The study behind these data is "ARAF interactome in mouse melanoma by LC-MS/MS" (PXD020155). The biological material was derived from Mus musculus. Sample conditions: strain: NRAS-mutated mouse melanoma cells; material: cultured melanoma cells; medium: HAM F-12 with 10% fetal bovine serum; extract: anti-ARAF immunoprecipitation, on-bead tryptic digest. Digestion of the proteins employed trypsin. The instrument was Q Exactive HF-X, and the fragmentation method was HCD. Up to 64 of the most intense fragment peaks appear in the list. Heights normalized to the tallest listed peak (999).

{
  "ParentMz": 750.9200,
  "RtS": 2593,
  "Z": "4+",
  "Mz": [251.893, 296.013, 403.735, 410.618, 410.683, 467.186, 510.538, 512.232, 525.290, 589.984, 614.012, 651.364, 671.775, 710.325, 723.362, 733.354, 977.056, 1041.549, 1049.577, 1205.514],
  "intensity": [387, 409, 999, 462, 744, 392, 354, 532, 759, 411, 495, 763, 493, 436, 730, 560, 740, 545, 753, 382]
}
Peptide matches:
1) RIVTHAQLLEQHRGQALPQDLLHQAK (0.60)
Assignments: 403.735 is b7++, 525.290 is y9++, 589.984 is b15+++, 614.012 is y16+++, 651.364 is b17+++, 1041.549 is y18++, 1049.577 is y9